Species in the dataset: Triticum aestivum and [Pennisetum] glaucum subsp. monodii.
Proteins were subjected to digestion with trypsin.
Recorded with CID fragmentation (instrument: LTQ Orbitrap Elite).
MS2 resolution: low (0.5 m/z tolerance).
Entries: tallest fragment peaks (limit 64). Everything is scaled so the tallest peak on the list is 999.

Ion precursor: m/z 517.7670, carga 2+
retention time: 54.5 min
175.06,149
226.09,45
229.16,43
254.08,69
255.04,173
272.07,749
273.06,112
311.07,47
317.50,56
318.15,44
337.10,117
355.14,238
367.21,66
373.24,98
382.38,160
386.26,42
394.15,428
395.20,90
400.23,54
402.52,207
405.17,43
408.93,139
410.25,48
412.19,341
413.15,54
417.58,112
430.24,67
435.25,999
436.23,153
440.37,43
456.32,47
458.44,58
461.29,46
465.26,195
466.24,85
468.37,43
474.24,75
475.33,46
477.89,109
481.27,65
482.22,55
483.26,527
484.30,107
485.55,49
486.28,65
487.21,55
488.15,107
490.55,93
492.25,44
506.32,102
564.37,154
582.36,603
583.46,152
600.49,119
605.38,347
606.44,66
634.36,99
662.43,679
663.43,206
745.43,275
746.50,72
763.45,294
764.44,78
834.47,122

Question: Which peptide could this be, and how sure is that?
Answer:
1. EAATGVAYPR (0.99)

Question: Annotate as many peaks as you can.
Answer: 175.06 [y(1)], 272.07 [b(3) or y(2)], 355.14 [b(4)-H2O], 373.24 [b(4)], 382.38 [y(7)++], 412.19 [b(5)-H2O], 413.15 [b(5)-H2O iso1], 430.24 [b(5)], 435.25 [y(3)], 436.23 [y(3) iso1], 488.15 [y(4)-H2O], 506.32 [y(4)], 582.36 [b(7)-H2O], 583.46 [b(7)-H2O iso1], 600.49 [b(7)], 605.38 [y(5)], 606.44 [y(5) iso1], 662.43 [y(6)], 663.43 [y(6) iso1], 745.43 [b(8)-H2O or y(7)-H2O], 763.45 [y(7) or b(8)], 834.47 [y(8)]

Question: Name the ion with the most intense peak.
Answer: m/z 435.25 is assigned as y(3), that is, the last 3 residues (YPR), charge 1+.

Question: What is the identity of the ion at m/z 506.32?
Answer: At m/z 506.32 the ion is y(4), which denotes the last 4 residues (AYPR), charge 1+.